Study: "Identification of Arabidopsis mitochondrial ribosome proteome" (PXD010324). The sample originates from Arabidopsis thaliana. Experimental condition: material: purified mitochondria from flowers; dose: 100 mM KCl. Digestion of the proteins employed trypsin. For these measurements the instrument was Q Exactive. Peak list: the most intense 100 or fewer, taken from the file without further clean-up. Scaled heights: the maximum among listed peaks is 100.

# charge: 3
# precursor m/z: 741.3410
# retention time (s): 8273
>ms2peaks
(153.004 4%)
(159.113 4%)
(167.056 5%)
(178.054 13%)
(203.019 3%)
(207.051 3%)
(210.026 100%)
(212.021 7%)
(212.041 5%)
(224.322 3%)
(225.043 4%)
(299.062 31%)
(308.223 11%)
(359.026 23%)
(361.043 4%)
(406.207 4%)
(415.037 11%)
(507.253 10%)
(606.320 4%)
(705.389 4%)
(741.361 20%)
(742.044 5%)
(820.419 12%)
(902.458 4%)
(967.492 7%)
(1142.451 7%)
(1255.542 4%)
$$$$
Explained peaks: 406.207 is y4 | 507.253 is y5 | 606.320 is y6 | 705.389 is y7 | 820.419 is y8 | 967.492 is y9 | 1142.451 is b9 | 1255.542 is b10
Leading candidate: RTSWFSC(cam)C(cam)GLFDVVTGSSR, 0.90
Modified residues: carbamidomethylation on C7 and carbamidomethylation on C8; Calculated monoisotopic mass: 2221.0045 Da; Mass error: -1.5 ppm; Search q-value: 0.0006; Stretches of unproven order: R1-G9, G16-R19